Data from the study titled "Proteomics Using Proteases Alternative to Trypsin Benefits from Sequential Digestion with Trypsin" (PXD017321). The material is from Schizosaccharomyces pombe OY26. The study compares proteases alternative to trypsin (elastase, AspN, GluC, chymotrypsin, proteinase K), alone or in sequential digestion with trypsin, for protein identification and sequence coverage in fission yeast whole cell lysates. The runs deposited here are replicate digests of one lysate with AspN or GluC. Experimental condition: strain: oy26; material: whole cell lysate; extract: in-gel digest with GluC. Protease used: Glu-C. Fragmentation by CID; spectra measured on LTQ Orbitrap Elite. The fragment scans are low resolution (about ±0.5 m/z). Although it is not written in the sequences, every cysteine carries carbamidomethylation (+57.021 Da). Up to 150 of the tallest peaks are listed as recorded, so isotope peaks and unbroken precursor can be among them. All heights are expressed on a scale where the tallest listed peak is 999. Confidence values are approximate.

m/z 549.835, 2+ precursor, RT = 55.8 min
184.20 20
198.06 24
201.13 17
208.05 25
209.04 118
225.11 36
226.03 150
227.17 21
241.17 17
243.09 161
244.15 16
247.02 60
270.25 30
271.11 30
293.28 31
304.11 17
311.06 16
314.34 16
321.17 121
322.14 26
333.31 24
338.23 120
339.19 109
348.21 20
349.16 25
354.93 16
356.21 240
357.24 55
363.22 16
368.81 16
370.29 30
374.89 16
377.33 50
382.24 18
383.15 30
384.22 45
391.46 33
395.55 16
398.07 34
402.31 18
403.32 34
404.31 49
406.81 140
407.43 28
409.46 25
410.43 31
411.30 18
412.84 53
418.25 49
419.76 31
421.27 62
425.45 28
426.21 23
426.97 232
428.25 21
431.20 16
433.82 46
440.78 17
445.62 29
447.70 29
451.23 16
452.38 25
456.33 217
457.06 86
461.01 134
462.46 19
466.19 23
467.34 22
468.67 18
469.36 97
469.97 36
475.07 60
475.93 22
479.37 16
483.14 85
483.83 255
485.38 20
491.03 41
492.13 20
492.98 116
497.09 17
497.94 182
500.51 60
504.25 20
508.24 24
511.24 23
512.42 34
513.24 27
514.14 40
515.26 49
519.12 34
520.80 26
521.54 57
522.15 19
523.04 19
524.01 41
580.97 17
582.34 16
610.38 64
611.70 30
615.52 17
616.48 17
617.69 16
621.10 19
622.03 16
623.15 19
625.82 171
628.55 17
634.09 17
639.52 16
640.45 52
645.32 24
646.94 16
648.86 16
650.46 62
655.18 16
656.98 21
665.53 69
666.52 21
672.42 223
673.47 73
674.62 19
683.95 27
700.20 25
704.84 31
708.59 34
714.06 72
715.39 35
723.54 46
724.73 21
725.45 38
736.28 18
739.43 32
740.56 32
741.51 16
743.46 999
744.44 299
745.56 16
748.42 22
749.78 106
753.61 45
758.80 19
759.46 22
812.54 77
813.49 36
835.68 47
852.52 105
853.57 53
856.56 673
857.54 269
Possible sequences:
1) NKIAGRIVLD 0.99
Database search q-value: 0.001
From protein: Alcohol dehydrogenase (adh1, P00332)
Organism: Schizosaccharomyces pombe
Specificity: one end was not made by the enzyme
Identified fragments:
  225.11 b2-H2O
  226.03 b2-NH3
  243.09 b2
  247.02 y2
  338.23 b3-H2O
  356.21 b3
  357.24 b3 13C
  426.97 b8++
  456.33 a5
  492.98 y9++
  640.45 b6
  672.42 y6
  673.47 y6 13C
  743.46 y7
  744.44 y7 13C
  852.52 b8
  853.57 b8 13C
  856.56 y8
  857.54 y8 13C